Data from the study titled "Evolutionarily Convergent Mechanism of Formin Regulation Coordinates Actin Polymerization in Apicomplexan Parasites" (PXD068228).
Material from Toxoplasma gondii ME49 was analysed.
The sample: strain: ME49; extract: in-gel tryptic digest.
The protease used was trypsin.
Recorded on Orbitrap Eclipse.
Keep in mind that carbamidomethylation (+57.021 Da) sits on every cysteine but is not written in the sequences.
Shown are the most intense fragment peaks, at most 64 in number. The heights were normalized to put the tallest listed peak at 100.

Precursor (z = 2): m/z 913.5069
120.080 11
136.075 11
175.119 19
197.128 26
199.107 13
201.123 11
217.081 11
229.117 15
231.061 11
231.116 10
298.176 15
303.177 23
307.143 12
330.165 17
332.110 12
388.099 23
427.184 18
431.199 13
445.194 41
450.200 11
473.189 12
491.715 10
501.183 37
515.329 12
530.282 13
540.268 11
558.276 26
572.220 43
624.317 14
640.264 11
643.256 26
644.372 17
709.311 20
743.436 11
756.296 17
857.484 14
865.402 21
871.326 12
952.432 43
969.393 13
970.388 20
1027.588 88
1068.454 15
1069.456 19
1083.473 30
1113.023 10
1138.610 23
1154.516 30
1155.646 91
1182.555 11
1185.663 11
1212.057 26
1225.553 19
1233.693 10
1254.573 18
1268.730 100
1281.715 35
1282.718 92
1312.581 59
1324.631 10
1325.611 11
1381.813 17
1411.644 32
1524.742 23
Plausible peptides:
1. LDSEILQLGNVELVGAR 0.99
PTMs: none
Formula: C79H136N22O27
Calculated monoisotopic mass: 1824.9945 Da
Share of listed intensity explained: 39%
Backbone bonds with an ion: 11 of 16
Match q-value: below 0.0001
Source protein: Mitochondrial inner membrane translocase TIM44, putative (TGME49_227830, S8EXW3)
Position in protein: 495-511
Order taken from the database: L1-D2, S3-E4, L8-G9, L13-V14, G15-A16
Ions assigned: y1 175.119 | a2 201.123 | b2 229.117 | y3 303.177 | internal SEI 330.165 | internal DSE 332.110 | b4-H2O 427.184 | b4 445.194 | y5 515.329 | a5 530.282 | b5-H2O 540.268 | b5 558.276 | y6 644.372 | y7 743.436 | y8 857.484 | y10 1027.588 | y11-NH3 1138.610 | y11 1155.646 | y12 1268.730 | y13 1381.813